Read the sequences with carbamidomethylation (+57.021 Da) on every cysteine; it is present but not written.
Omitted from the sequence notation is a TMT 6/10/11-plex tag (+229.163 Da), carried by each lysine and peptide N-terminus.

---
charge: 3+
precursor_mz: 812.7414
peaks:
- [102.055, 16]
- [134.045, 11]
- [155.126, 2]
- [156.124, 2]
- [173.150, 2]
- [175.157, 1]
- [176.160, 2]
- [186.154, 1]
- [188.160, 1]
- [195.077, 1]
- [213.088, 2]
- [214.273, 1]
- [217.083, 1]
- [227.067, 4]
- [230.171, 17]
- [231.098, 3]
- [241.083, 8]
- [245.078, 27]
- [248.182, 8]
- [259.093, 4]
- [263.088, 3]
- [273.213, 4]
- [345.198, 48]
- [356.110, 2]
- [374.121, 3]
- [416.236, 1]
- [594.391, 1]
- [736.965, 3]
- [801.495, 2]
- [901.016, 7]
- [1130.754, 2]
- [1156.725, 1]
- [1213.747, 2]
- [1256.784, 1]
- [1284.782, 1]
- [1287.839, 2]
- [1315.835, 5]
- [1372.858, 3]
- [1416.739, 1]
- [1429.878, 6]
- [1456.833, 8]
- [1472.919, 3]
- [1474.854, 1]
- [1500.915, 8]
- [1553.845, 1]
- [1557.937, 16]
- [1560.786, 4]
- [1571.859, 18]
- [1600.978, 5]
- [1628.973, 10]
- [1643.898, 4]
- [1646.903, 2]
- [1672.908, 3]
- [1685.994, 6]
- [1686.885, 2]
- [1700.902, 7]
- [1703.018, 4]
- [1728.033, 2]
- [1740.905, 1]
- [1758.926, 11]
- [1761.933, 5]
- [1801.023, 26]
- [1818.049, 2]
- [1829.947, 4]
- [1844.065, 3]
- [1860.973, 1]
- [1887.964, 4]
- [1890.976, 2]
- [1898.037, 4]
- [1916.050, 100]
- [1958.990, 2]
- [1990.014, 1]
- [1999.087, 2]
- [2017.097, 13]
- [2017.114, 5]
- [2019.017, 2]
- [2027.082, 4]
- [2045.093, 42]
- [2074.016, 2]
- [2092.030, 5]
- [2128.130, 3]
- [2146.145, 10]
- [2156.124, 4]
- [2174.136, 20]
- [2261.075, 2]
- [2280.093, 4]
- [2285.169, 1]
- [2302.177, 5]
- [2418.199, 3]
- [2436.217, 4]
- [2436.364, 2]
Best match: N[Deamidated]AKKGQGGAGAGDDEEED 0.99
Error: +0.1 ppm | Bond coverage: 16 of 17 | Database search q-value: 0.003 | Neutral mass: 2435.202 Da | Residues whose order the peaks leave open: none
Ions assigned:
| m/z | ion |
|---|---|
| 134.045 | y1 |
| 263.088 | y2 |
| 2092.030 | y17 |
| 345.198 | b1 |
| 416.236 | b2 |
| 1130.754 | b4 |
| 594.391 | b5^2 |
| 1315.835 | b6 |
| 1372.858 | b7 |
| 1429.878 | b8 |
| 1500.915 | b9 |
| 1557.937 | b10 |
| 1628.973 | b11 |
| 1685.994 | b12 |
| 1801.023 | b13 |
| 901.016 | b13^2 |
| 1916.050 | b14 |
| 2045.093 | b15 |
| 2174.136 | b16 |
| 245.078 | y2-H2O |
| 374.121 | y3-H2O |
| 2074.016 | y17-H2O |
| 1898.037 | b14-H2O |
| 2027.082 | b15-H2O |
| 2156.124 | b16-H2O |
| 2285.169 | b17-H2O |
| 1287.839 | a6 |
| 1472.919 | a9 |
| 1600.978 | a11 |
| 2017.097 | a15 |
| 2146.145 | a16 |
| 2436.217 | parent |
| 231.098 | int. EE-CO |
| 241.083 | int. EE-H2O |
| 259.093 | int. EE |
| 102.055 | imm. E |
| 230.171 | tag ion |

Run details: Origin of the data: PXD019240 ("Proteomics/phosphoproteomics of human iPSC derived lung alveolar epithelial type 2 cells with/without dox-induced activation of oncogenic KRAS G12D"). This one is from Homo sapiens. Sample details: strain: iPSC line with NKX2-1 GFP and SFTPC tdTomato reporters; material: iPSC-derived alveolar epithelial type 2 cells; genotype: doxycycline-inducible KRAS G12D in AAVS1; extract: whole proteome; tmt mix: doxycycline vs vehicle. For digestion, trypsin was used. Instrument | Q Exactive HF-X. Peaks come from MaxQuant's processed lists, in which most multiply charged fragments are given as 1+.